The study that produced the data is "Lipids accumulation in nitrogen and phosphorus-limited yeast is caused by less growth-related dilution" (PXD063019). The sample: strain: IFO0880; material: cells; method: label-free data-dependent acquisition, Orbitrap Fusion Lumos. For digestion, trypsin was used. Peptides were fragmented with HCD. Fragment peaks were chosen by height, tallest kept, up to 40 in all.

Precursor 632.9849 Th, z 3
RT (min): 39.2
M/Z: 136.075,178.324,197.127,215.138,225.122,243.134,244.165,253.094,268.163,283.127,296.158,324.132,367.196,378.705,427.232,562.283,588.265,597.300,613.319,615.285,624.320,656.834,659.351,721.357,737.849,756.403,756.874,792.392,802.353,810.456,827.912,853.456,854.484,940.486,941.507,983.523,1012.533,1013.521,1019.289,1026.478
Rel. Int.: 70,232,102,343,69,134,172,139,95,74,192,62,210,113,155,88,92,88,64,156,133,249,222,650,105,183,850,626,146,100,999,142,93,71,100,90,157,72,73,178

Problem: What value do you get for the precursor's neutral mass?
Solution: 1895.933 Da. Working: subtract the proton mass 1.00728 from the m/z, then multiply by 3.

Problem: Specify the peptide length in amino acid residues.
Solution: Number of residues: 18.

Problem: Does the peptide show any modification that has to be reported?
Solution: No modifications to list.

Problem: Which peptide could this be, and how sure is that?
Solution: ELAAAESSREPPPGFNPK, probability 99%

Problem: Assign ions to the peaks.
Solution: 244.165 [y2+ +PK]; 659.351 [y6+]; 756.403 [y7+ +P]; 378.705 [y7++]; 853.456 [y8+ +P]; 427.232 [y8++]; 613.319 [y11++ +SRE]; 656.834 [y12++ +S]; 721.357 [y13++ +E]; 756.874 [y14++ +A]; 792.392 [y15++ +A]; 827.912 [y16++ +A]; 243.134 [b2+ +EL]; 225.122 [b2-H2O+]; 296.158 [b3-H2O+]; 367.196 [b4-H2O+]; 1026.478 [b10-H2O+]; 215.138 [a2+]

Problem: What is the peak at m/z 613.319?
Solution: That peak, m/z 613.319, is y11++: the last 11 residues (SREPPPGFNPK), charge 2+.

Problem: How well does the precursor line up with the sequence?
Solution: Calculation gives m/z 632.9865, hence an error of -2.6 ppm.

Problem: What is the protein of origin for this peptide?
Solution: RHTO0S16e00210g1_1 (RHTO0S_16e00210g, A0A061BJF0, Rhodotorula toruloides), residues 159 to 176 (not unique: other genes encoding it, 1).